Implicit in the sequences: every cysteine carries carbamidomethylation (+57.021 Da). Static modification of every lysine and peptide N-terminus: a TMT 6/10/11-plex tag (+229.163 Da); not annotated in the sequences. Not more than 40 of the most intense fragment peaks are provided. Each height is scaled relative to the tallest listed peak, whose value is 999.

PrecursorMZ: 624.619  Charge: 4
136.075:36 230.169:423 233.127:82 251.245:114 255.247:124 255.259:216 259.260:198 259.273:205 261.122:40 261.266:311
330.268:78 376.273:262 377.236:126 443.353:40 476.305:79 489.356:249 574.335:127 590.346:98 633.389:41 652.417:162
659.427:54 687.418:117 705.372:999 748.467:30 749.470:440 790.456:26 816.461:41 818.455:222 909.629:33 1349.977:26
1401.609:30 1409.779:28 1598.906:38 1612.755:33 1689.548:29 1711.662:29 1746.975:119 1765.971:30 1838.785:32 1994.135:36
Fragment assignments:
b4+	705.372
y4+	749.470
intact tag	230.169
y1+	376.273
y2+	489.356
b5+	818.455
y3+	652.417
int(TDK)	574.335
b1+	377.236
int(LTDK)	687.418
b3+	590.346
int(PY-CO)	233.127
b2+	476.305
int(PY)	261.122
imm Y	136.075
a5+	790.456
Interpretation: FVNDLLTDKLEPYLK
Confidence: 99%
Competing matches: none in contention
Elemental formula: C109[13C]12H194N21[15N]3O31 | Bond coverage: 9 of 14 | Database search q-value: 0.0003 | From protein: Protein disulfide-isomerase (MGAL_10B041861, A0A8B6G1S8) | Organism: Mytilus galloprovincialis | Stretches of unproven order: L6-E11

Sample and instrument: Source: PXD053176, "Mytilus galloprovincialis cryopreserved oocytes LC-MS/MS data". The biological material was derived from Mytilus galloprovincialis. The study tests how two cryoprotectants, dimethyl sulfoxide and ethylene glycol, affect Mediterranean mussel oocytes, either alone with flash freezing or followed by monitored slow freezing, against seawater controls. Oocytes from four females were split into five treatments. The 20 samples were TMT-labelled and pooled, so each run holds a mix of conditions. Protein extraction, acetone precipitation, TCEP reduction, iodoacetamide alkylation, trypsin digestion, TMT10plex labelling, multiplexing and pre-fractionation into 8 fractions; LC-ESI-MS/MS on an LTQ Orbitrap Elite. Sample details: material: oocytes; multiplexed conditions: seawater control, DMSO 1.5 M, ethylene glycol 1.5 M, each cryoprotectant with flash freezing or monitored slow freezing; fraction: 7. The enzyme used for digestion was trypsin. Acquisition instrument: LTQ Orbitrap Elite.